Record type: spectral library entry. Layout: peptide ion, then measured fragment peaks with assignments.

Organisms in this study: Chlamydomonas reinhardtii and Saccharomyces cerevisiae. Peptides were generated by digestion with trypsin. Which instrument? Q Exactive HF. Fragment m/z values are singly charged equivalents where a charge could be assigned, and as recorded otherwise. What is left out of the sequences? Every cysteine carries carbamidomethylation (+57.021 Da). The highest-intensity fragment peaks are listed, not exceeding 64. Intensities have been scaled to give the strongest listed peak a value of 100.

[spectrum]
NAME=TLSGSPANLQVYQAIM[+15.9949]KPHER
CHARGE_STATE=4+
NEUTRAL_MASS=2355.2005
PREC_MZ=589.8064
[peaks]
	m_z: 169.0977; ab: 6.2; ann: PA internal
	m_z: 173.1296; ab: 7.2; ann: LS-CO internal
	m_z: 175.1190; ab: 16.7; ann: y1
	m_z: 181.0979; ab: 4.7
	m_z: 185.1648; ab: 10.1
	m_z: 187.1445; ab: 100.0; ann: a2
	m_z: 200.1406; ab: 6.5
	m_z: 201.1245; ab: 8.9; ann: LS internal
	m_z: 210.0267; ab: 4.9
	m_z: 213.1606; ab: 6.1
	m_z: 215.1395; ab: 33.4; ann: b2
	m_z: 223.3502; ab: 7.5
	m_z: 233.1653; ab: 5.3
	m_z: 238.1197; ab: 7.0
	m_z: 242.1502; ab: 10.4; ann: LQ internal
	m_z: 283.1396; ab: 8.0; ann: PAN internal
	m_z: 292.1292; ab: 6.6; ann: YQ internal
	m_z: 303.1732; ab: 8.5
	m_z: 356.1995; ab: 5.9
	m_z: 363.1704; ab: 5.0
	m_z: 410.2080; ab: 4.7
	m_z: 412.2208; ab: 5.0
	m_z: 538.2740; ab: 38.2; ann: y4
	m_z: 538.3477; ab: 10.1
	m_z: 554.7839; ab: 7.0; ann: y9-NH3^2
	m_z: 566.3388; ab: 7.4
	m_z: 573.2742; ab: 5.1
	m_z: 574.3557; ab: 5.6
	m_z: 610.2988; ab: 4.4
	m_z: 638.3279; ab: 4.5
	m_z: 666.3725; ab: 17.6; ann: y5
	m_z: 688.4293; ab: 11.3
	m_z: 704.4209; ab: 4.6
	m_z: 726.3887; ab: 6.5
	m_z: 728.3542; ab: 6.1; ann: b8
	m_z: 749.4045; ab: 13.7; ann: y6-CH4SO
	m_z: 749.8786; ab: 7.7; ann: y12-NH3^2
	m_z: 750.3911; ab: 8.4
	m_z: 772.4303; ab: 5.6
	m_z: 813.4073; ab: 17.7; ann: y6
	m_z: 816.4773; ab: 14.3
	m_z: 823.4281; ab: 11.3; ann: b9-H2O
	m_z: 879.4549; ab: 7.2
	m_z: 904.4730; ab: 6.4
	m_z: 926.4919; ab: 8.5; ann: y7
	m_z: 933.5270; ab: 5.0; ann: y8-CH4SO
	m_z: 937.4833; ab: 5.8
	m_z: 955.9940; ab: 4.4; ann: y16^2
	m_z: 963.4913; ab: 9.2
	m_z: 965.5158; ab: 5.1
	m_z: 997.5248; ab: 6.3; ann: y8
	m_z: 997.5343; ab: 10.9
	m_z: 1125.5873; ab: 12.4; ann: y9
	m_z: 1224.6489; ab: 5.4; ann: y10-CH4SO
	m_z: 1224.6652; ab: 4.5
	m_z: 1288.6432; ab: 26.7; ann: y10
	m_z: 1323.7115; ab: 12.6; ann: y11-CH4SO
	m_z: 1387.7157; ab: 23.6; ann: y11
	m_z: 1515.7758; ab: 14.1; ann: y12
	m_z: 1628.8469; ab: 12.1; ann: y13
	m_z: 1678.9116; ab: 6.6; ann: y14-CH4SO
	m_z: 1742.8999; ab: 13.4; ann: y14
	m_z: 1813.9387; ab: 6.4; ann: y15
	m_z: 1910.9867; ab: 10.0; ann: y16
P(correct): 99%

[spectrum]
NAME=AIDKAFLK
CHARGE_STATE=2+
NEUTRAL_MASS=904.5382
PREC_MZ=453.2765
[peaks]
	m_z: 70.0659; ab: 3.5
	m_z: 72.0815; ab: 6.0
	m_z: 84.0450; ab: 1.6
	m_z: 84.0814; ab: 24.0; ann: imm. K-NH3
	m_z: 86.0970; ab: 77.5; ann: imm. L/I
	m_z: 88.0400; ab: 1.7; ann: imm. D
	m_z: 101.0714; ab: 1.4
	m_z: 102.0552; ab: 2.0
	m_z: 103.0215; ab: 1.3
	m_z: 103.0392; ab: 1.3
	m_z: 110.0715; ab: 2.5
	m_z: 118.9983; ab: 1.4
	m_z: 120.0811; ab: 7.4; ann: imm. F
	m_z: 129.1024; ab: 33.7; ann: y1-H2O
	m_z: 130.0864; ab: 20.8; ann: y1-NH3
	m_z: 134.9933; ab: 2.3
	m_z: 136.0755; ab: 3.0
	m_z: 143.1180; ab: 21.1
	m_z: 147.1129; ab: 31.9; ann: y1
	m_z: 157.1337; ab: 100.0; ann: a2
	m_z: 159.0768; ab: 3.9
	m_z: 169.0859; ab: 8.5
	m_z: 171.1131; ab: 4.1
	m_z: 175.1192; ab: 3.8
	m_z: 183.1148; ab: 2.3
	m_z: 185.1287; ab: 18.5; ann: b2
	m_z: 187.0717; ab: 3.1
	m_z: 199.1810; ab: 2.1
	m_z: 200.1391; ab: 2.0; ann: KA internal
	m_z: 201.1235; ab: 4.5; ann: ID-CO internal
	m_z: 219.1131; ab: 3.6; ann: AF internal
	m_z: 226.1187; ab: 6.6
	m_z: 227.1279; ab: 5.6
	m_z: 229.1184; ab: 4.6; ann: ID internal
	m_z: 233.1647; ab: 1.6
	m_z: 244.1293; ab: 7.9; ann: DK internal
	m_z: 260.1967; ab: 8.8; ann: y2
	m_z: 297.1548; ab: 3.2
	m_z: 300.1539; ab: 2.3; ann: b3
	m_z: 315.1652; ab: 3.2; ann: b6-NH3^2
	m_z: 332.1975; ab: 3.0; ann: AFL internal
	m_z: 338.1460; ab: 2.5
	m_z: 375.1978; ab: 2.2
	m_z: 407.2654; ab: 9.9; ann: y3
	m_z: 428.2494; ab: 3.3; ann: b4
	m_z: 434.2373; ab: 1.9
	m_z: 460.2910; ab: 4.3; ann: y4-H2O
	m_z: 462.2355; ab: 7.3; ann: DKAF internal
	m_z: 478.3026; ab: 13.8; ann: y4
	m_z: 481.2739; ab: 2.8; ann: b5-H2O
	m_z: 488.2855; ab: 2.6
	m_z: 499.2867; ab: 4.0; ann: b5
	m_z: 547.3243; ab: 4.5
	m_z: 575.3171; ab: 8.9
	m_z: 593.3298; ab: 1.3
	m_z: 606.3956; ab: 10.3; ann: y5
	m_z: 646.3539; ab: 5.4; ann: b6
	m_z: 703.4092; ab: 3.0; ann: y6-H2O
	m_z: 721.4233; ab: 50.3; ann: y6
	m_z: 759.4376; ab: 1.4; ann: b7
	m_z: 834.5016; ab: 2.2
	m_z: 834.5077; ab: 14.6; ann: y7
	m_z: 905.5392; ab: 14.3; ann: prec
	m_z: 1020.5678; ab: 3.2
P(correct): 99%

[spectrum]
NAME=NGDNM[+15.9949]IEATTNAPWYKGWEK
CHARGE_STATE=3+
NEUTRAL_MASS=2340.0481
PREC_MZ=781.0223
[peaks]
	m_z: 172.0719; ab: 8.1; ann: b2
	m_z: 173.1288; ab: 6.7
	m_z: 175.1196; ab: 8.9
	m_z: 178.0534; ab: 14.2
	m_z: 181.0615; ab: 3.3
	m_z: 185.0937; ab: 4.7
	m_z: 197.1298; ab: 3.4
	m_z: 199.1808; ab: 7.0
	m_z: 201.1253; ab: 5.4
	m_z: 210.0254; ab: 20.8
	m_z: 216.0999; ab: 6.0; ann: TN internal
	m_z: 219.1499; ab: 10.3
	m_z: 223.5966; ab: 3.6
	m_z: 226.1205; ab: 3.4
	m_z: 227.1773; ab: 5.6
	m_z: 243.1368; ab: 4.4; ann: IE internal
	m_z: 258.1465; ab: 4.6; ann: y2-H2O
	m_z: 262.0878; ab: 4.1; ann: NM[+15.9949] internal
	m_z: 276.1601; ab: 3.7; ann: y2
	m_z: 284.1395; ab: 4.8; ann: PW internal
	m_z: 287.1008; ab: 3.7; ann: b3
	m_z: 384.1174; ab: 4.7; ann: b4-NH3
	m_z: 435.2334; ab: 4.6
	m_z: 485.2847; ab: 9.9
	m_z: 514.1288; ab: 4.7
	m_z: 519.2560; ab: 12.0; ann: y4
	m_z: 531.1488; ab: 6.6; ann: b5-NH3
	m_z: 539.3320; ab: 14.4
	m_z: 548.1816; ab: 4.1; ann: b5
	m_z: 570.2505; ab: 5.0
	m_z: 575.3026; ab: 4.3; ann: PWYK internal
	m_z: 647.3585; ab: 13.3; ann: y5
	m_z: 690.3470; ab: 3.6; ann: y11^2
	m_z: 702.4006; ab: 6.2
	m_z: 740.8745; ab: 4.9; ann: y12^2
	m_z: 763.3530; ab: 3.9
	m_z: 765.3776; ab: 13.7
	m_z: 776.3996; ab: 11.6; ann: y13^2
	m_z: 810.4177; ab: 18.0; ann: y6
	m_z: 818.4017; ab: 4.3; ann: PWYKGW internal
	m_z: 874.9551; ab: 4.3
	m_z: 878.4568; ab: 19.3
	m_z: 897.4611; ab: 5.0; ann: y15^2
	m_z: 897.9510; ab: 3.8
	m_z: 918.4716; ab: 6.3
	m_z: 947.4556; ab: 6.7
	m_z: 977.4984; ab: 4.4
	m_z: 978.5085; ab: 9.0; ann: y7-H2O
	m_z: 991.5569; ab: 8.8
	m_z: 996.4967; ab: 8.3; ann: y7
	m_z: 1018.5068; ab: 6.7
	m_z: 1093.5483; ab: 100.0; ann: y8
	m_z: 1164.5902; ab: 11.7; ann: y9
	m_z: 1221.6288; ab: 7.2
	m_z: 1278.6276; ab: 6.3; ann: y10
	m_z: 1279.6469; ab: 4.2
	m_z: 1312.6887; ab: 54.1
	m_z: 1379.6981; ab: 4.3; ann: y11
	m_z: 1425.7748; ab: 8.6
	m_z: 1480.7325; ab: 4.1; ann: y12
	m_z: 1662.7876; ab: 7.6; ann: y14-H2O
	m_z: 1680.8016; ab: 25.5; ann: y14
	m_z: 1746.9215; ab: 10.4
	m_z: 1845.9806; ab: 17.9
P(correct): 99%